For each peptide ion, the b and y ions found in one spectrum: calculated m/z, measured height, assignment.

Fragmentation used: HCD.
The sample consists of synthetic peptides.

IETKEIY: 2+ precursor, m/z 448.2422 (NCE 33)
182.081	100	y1
243.134	59	b2
295.165	7	y2
344.182	3	b3
424.208	6	y3
472.277	53	b4
552.303	22	y4
601.319	69	b5
653.350	50	y5
714.403	12	b6
782.393	24	y6

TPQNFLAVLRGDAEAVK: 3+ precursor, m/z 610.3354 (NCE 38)
147.113	100	y1
199.108	24	b2
246.181	38	y2
317.218	23	y3
327.166	6	b3
441.209	13	b4
479.769	5	y9++
517.298	17	y5
529.304	9	y10++
564.822	30	y11++
588.278	6	b5
621.364	27	y12++
656.854	3	b12++
689.346	9	y7
692.373	7	b13++
694.898	24	y13++
701.362	3	b6
751.920	43	y14++
756.894	6	b14++
772.399	1	b7
792.412	2	b15++
815.949	24	y15++
845.448	3	y8
864.476	4	y16++
958.532	7	y9
1057.600	9	y10
1128.637	17	y11
1241.721	10	y12
1388.790	4	y13
1502.833	2	y14

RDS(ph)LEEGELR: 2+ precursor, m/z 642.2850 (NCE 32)
175.119	42	y1
272.135	43	b2
288.203	100	y2
439.134	4	b3
474.267	30	y4
603.310	24	y5
681.260	9	b5
732.352	16	y6
810.303	8	b6
845.436	37	y7
867.324	4	b7
996.367	21	b8
1012.435	11	y8
1109.451	4	b9

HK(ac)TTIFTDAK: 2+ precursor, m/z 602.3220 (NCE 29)
147.113	26	y1
218.150	74	y2
291.150	4	y5++
308.172	100	b2
333.177	17	y3
385.713	3	b6++
409.219	9	b3
434.225	17	y4
436.237	4	b7++
510.267	8	b4
533.793	7	y9++
581.293	22	y5
623.351	36	b5
694.377	10	y6
770.420	18	b6
795.425	16	y7
871.467	3	b7
896.472	95	y8
986.494	44	b8
1057.531	11	b9
1066.578	45	y9

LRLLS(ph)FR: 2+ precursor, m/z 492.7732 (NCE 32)
175.119	80	y1
270.192	37	b2
322.187	100	y2
383.277	14	b3
489.186	3	y3
496.361	21	b4
715.354	3	y5

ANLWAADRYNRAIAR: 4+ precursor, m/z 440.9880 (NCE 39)
175.119	84	y1
186.087	57	b2
246.156	17	y2
293.693	5	y5++
299.171	2	b3
340.533	56	y8+++
350.714	5	y6++
359.240	13	y3
378.876	3	y9+++
402.555	19	y10+++
426.234	100	y11+++
430.277	31	y4
432.246	26	y7++
488.260	61	y12+++
510.297	13	y8++
525.955	26	y13+++
529.611	6	b14+++
563.969	5	y14+++
603.329	4	y10++
638.847	10	y11++
731.887	3	y12++

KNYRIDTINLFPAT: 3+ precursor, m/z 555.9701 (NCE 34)
120.066	26	y1
136.074	2	imm. Y
191.103	9	y2
243.145	1	b2
288.155	73	y3
395.714	4	b6++
435.224	2	y4
446.238	7	b7++
502.780	17	b8++
559.801	100	b9++
562.310	6	b4
616.343	55	b10++
675.394	2	b5
689.878	9	b11++
790.421	6	b6
891.468	4	b7
991.509	2	y9
1004.552	6	b8
1118.595	21	b9
1231.679	10	b10
1378.748	2	b11

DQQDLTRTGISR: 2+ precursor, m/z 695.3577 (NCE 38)
175.119	49	y1
244.093	48	b2
262.151	13	y2
345.206	4	y6++
372.151	6	b3
375.235	3	y3
395.730	5	y7++
432.257	16	y4
452.272	84	y8++
487.178	11	b4
509.786	8	y9++
533.304	31	y5
573.815	6	y10++
600.262	2	b5
637.844	100	y11++
701.310	1	b6
857.411	4	b7
1015.480	5	b9
1018.564	2	y9
1128.564	4	b10
1215.596	4	b11

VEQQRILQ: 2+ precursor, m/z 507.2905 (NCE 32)
147.076	5	y1
229.118	34	b2
265.176	1	y4++
357.177	7	b3
393.235	4	y6++
485.235	6	b4
529.346	52	y4
657.404	55	y5
785.463	100	y6
914.505	28	y7

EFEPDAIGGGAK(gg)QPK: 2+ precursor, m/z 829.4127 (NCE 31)
147.113	1	y1
244.166	14	y2
277.118	14	b2
372.224	4	y3
406.161	5	b3
428.735	2	y8++
520.796	2	y10++
578.309	1	y11++
614.362	5	y4
626.836	56	y12++
685.399	2	y5
689.278	9	b6
691.357	4	y13++
742.421	7	y6
799.442	17	y7
802.362	5	b7
856.464	100	y8
859.383	1	b8
969.548	24	y9
1040.585	11	y10
1155.612	6	y11
1252.664	36	y12
1381.707	2	y13
1414.660	1	b13

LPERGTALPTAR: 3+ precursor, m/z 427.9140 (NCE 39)
175.119	50	y1
211.144	2	b2
222.632	23	y4++
246.156	8	y2
327.682	1	b6++
347.204	30	y3
363.201	2	b7++
444.257	100	y4
471.778	10	y9++
496.288	2	b4
536.299	10	y10++
557.341	5	y5
584.825	71	y11++
628.378	5	y6
654.357	5	b6
725.394	36	b7
729.425	2	y7
786.447	10	y8
838.478	2	b8

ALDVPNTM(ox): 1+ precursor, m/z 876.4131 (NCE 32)
166.053	4	y1
185.128	6	b2
267.101	30	y2
300.155	31	b3
381.144	6	y3
399.224	3	b4
478.197	100	y4
577.265	4	y5

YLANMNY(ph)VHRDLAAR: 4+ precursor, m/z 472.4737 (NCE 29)
175.119	14	y1
246.156	6	y2
277.155	19	b2
351.206	12	y6++
394.192	5	y9+++
419.736	26	y7++
430.277	14	y4
469.270	29	y8++
475.887	17	y11+++
513.901	13	y12+++
537.580	9	y13+++
545.304	10	y5
590.785	49	y9++
647.806	100	y10++
713.326	74	y11++
770.348	45	y12++
805.867	14	y13++